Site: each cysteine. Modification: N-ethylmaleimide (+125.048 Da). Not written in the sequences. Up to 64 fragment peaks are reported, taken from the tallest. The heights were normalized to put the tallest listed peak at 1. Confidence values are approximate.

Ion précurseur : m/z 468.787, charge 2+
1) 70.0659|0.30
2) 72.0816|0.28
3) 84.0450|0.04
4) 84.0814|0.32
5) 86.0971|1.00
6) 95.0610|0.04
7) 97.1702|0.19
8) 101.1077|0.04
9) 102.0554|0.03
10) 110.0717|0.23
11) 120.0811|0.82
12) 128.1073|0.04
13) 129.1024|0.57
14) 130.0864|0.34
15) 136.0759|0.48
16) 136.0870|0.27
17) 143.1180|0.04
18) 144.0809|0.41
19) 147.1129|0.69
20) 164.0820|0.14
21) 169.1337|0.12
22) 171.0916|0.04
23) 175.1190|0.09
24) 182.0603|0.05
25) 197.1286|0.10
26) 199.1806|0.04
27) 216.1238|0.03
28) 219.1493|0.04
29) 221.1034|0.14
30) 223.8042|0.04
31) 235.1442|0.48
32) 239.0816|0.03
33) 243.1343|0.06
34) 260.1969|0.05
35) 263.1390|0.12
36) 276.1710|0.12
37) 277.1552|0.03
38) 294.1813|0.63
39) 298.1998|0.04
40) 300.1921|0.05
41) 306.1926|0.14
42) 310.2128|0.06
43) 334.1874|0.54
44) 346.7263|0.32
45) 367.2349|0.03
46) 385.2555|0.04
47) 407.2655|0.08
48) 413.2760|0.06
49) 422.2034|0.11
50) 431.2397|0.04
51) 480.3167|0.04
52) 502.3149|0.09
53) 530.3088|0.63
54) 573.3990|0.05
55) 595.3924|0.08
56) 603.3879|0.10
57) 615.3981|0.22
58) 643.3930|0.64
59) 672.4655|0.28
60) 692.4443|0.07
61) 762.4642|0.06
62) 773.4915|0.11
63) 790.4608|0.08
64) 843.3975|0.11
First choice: [Delta:H(2)C(2)]-HGLPVIFK
Assignment confidence: 85%
Theoretical neutral mass: 935.5593 Da; Explained intensity: 72%; From protein: Pyruvate carboxylase (Pcb, Q0E9E2); Taxon: Drosophila melanogaster; Observed mass: 935.559 Da; Residues the ladder does not order: none
Matched peaks: [(70.0659, "immonium P"), (72.0816, "immonium V"), (84.0814, "immonium K-17"), (86.0971, "immonium L/I"), (101.1077, "immonium K"), (110.0717, "immonium H"), (120.0811, "immonium F"), (129.1024, "y1-18"), (130.0864, "y1-17"), (136.0870, "a1"), (147.1129, "y1"), (164.0820, "b1"), (169.1337, "int. PV-28"), (197.1286, "int. PV"), (216.1238, "b4^2"), (221.1034, "b2"), (276.1710, "y2-18"), (277.1552, "y2-17"), (294.1813, "y2"), (306.1926, "a3"), (310.2128, "int. LPV"), (334.1874, "b3"), (367.2349, "int. GLPV"), (407.2655, "y3"), (431.2397, "b4"), (502.3149, "a5"), (530.3088, "b5"), (603.3879, "y5"), (615.3981, "a6"), (643.3930, "b6"), (762.4642, "a7"), (773.4915, "y7"), (790.4608, "b7")]

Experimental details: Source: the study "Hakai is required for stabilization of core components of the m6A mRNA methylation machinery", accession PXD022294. organism=Drosophila melanogaster. Sample details: strain: S2R+; material: cells; genotype: control knockdown (lacZ dsRNA). Peptides were produced with trypsin as the protease. Measured on Q Exactive Plus (HCD).